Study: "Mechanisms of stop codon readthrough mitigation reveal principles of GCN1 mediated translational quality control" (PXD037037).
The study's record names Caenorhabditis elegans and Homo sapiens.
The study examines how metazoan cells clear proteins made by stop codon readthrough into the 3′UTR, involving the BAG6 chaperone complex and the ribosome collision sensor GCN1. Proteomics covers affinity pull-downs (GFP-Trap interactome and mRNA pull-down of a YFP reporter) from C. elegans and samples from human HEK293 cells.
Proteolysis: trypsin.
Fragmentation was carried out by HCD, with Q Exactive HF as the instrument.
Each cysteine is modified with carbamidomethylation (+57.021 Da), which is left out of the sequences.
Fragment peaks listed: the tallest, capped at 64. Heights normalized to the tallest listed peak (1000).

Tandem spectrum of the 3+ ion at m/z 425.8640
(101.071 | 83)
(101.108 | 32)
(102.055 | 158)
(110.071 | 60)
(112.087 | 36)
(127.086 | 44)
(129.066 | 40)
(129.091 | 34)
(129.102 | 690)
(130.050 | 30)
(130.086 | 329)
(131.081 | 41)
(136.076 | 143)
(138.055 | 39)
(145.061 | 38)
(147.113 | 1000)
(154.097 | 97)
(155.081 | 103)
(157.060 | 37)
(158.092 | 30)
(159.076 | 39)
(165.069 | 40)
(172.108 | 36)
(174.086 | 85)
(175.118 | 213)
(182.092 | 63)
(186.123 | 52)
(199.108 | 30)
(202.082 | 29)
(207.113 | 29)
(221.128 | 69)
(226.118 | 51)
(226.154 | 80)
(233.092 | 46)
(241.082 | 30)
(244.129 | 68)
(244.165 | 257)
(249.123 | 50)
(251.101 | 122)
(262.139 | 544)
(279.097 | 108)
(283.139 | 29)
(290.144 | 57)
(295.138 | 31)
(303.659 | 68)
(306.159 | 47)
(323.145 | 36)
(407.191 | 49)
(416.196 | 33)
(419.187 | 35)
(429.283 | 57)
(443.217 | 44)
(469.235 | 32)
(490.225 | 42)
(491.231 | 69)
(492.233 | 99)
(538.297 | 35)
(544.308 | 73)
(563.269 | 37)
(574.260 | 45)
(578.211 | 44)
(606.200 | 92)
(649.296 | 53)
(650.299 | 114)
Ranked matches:
#1 NSGSQEEDGKPK (probable, 90%)
Elemental formula: C50H82N16O23
Calculated monoisotopic mass: 1274.5739 Da
From protein: Zinc finger CCCH domain-containing protein 8 (ZC3H8, Q8N5P1)
Position in protein: 162-173
Taxon: Homo sapiens
Residues the ladder does not order: N1-S2, G3-E7, G9-K10
Matched peaks:
(101.071 | 83) <Q immonium>
(101.108 | 32) <K immonium>
(102.055 | 158) <E immonium>
(110.071 | 60) <unassigned>
(112.087 | 36) <unassigned>
(127.086 | 44) <unassigned>
(129.066 | 40) <unassigned>
(129.091 | 34) <unassigned>
(129.102 | 690) <y1-H2O>
(130.050 | 30) <unassigned>
(130.086 | 329) <y1-NH3>
(131.081 | 41) <unassigned>
(136.076 | 143) <unassigned>
(138.055 | 39) <unassigned>
(145.061 | 38) <unassigned>
(147.113 | 1000) <y1>
(154.097 | 97) <unassigned>
(155.081 | 103) <unassigned>
(157.060 | 37) <unassigned>
(158.092 | 30) <unassigned>
(159.076 | 39) <unassigned>
(165.069 | 40) <unassigned>
(172.108 | 36) <unassigned>
(174.086 | 85) <a2>
(175.118 | 213) <unassigned>
(182.092 | 63) <unassigned>
(186.123 | 52) <unassigned>
(199.108 | 30) <unassigned>
(202.082 | 29) <b2>
(207.113 | 29) <unassigned>
(221.128 | 69) <unassigned>
(226.118 | 51) <unassigned>
(226.154 | 80) <y2-H2O>
(233.092 | 46) <unassigned>
(241.082 | 30) <unassigned>
(244.129 | 68) <unassigned>
(244.165 | 257) <y2>
(249.123 | 50) <unassigned>
(251.101 | 122) <unassigned>
(262.139 | 544) <unassigned>
(279.097 | 108) <unassigned>
(283.139 | 29) <unassigned>
(290.144 | 57) <unassigned>
(295.138 | 31) <unassigned>
(303.659 | 68) <unassigned>
(306.159 | 47) <unassigned>
(323.145 | 36) <unassigned>
(407.191 | 49) <unassigned>
(416.196 | 33) <unassigned>
(419.187 | 35) <unassigned>
(429.283 | 57) <y4>
(443.217 | 44) <unassigned>
(469.235 | 32) <unassigned>
(490.225 | 42) <unassigned>
(491.231 | 69) <unassigned>
(492.233 | 99) <unassigned>
(538.297 | 35) <unassigned>
(544.308 | 73) <y5>
(563.269 | 37) <unassigned>
(574.260 | 45) <unassigned>
(578.211 | 44) <unassigned>
(606.200 | 92) <unassigned>
(649.296 | 53) <unassigned>
(650.299 | 114) <unassigned>